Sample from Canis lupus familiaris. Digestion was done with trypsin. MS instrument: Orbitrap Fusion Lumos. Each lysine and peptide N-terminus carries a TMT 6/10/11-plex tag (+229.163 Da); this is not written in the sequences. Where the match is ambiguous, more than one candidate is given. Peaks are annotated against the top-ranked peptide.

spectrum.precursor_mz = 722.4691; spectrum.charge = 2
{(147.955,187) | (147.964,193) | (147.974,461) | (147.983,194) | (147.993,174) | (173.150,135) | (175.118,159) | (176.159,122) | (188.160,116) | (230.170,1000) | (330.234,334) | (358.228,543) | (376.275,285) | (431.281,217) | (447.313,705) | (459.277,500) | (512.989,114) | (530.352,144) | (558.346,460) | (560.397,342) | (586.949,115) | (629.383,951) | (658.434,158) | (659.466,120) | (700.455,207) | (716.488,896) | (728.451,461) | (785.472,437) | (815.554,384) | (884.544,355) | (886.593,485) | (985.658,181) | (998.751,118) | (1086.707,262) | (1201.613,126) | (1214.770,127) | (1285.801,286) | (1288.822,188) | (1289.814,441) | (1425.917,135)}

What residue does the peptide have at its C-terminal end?
The residue is alanine (A).

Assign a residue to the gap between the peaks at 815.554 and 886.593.
Here the gap is 71.039, a match for alanine (A) with its residue mass of 71.037.

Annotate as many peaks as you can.
y2 447.313
y3 560.397
y4 659.466
y5 716.488
y6 815.554
y7 886.593
y8 985.658
y9 1086.707
b1 358.228
b2 459.277
b3 558.346
b4 629.383
b5 728.451
b6 785.472
b7 884.544
a1 330.234
a2 431.281
a3 530.352
a5 700.455
intact tag 230.170

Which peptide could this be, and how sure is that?
- QTVAVGVIKA, probability 99%

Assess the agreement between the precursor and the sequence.
Calculated m/z: 722.4686; error: +0.7 ppm.

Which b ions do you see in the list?
b1, b2, b3, b4, b5, b6 and b7.

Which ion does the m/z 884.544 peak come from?
The peak at m/z 884.544 is the ion b7, which here means the first 7 residues (QTVAVGV), charge 1+.